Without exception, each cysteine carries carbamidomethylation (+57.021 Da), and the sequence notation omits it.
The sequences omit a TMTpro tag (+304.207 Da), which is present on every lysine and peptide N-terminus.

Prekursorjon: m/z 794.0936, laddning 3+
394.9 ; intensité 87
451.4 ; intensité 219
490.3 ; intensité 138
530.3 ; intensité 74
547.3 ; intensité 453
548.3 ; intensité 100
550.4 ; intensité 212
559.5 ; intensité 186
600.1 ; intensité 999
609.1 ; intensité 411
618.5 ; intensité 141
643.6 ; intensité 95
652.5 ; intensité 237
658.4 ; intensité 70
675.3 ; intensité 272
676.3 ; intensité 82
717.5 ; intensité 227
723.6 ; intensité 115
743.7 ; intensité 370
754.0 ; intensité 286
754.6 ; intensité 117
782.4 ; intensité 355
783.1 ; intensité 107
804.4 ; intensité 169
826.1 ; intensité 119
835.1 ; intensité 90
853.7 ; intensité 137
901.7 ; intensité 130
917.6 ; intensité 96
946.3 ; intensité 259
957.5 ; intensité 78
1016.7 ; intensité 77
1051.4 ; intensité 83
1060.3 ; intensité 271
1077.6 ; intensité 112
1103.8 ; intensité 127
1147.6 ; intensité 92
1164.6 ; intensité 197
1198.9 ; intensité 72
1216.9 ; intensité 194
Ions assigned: [(490.3, "y4"), (547.3, "y5"), (675.3, "y6"), (804.4, "y7"), (1077.6, "y9"), (1164.6, "y10"), (618.5, "b3"), (717.5, "b4"), (901.7, "b6"), (1016.7, "b7"), (1216.9, "b9"), (609.1, "b9^2"), (652.5, "b10^2"), (853.7, "b13^2"), (946.3, "b15^2"), (1060.3, "b17^2"), (1103.8, "b18^2"), (658.4, "y6-NH3"), (1198.9, "b9-H2O"), (600.1, "b9-H2O^2"), (643.6, "b10-H2O^2"), (723.6, "b11-H2O^2"), (917.6, "y8 or b14^2"), (548.3, "y5 13C"), (676.3, "y6 13C")]
Peptide call: TVLVALDTVSCLEQGNNSR (almost certain, 99%)
Modified residues: only the fixed ones
Error: +8.4 ppm
Intensity explained: 68%
Bonds covered: 12 of 18
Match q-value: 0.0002
Precursor neutral mass: 2379.259 Da

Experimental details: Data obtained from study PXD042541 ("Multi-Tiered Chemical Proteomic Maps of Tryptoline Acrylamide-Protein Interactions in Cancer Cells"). The sample derives from Homo sapiens. Conditions of this sample: strain: Ramos; material: cells. Digestion protease: trypsin. MS/MS fragmentation: CID. The fragment scans are low resolution (about ±0.5 m/z).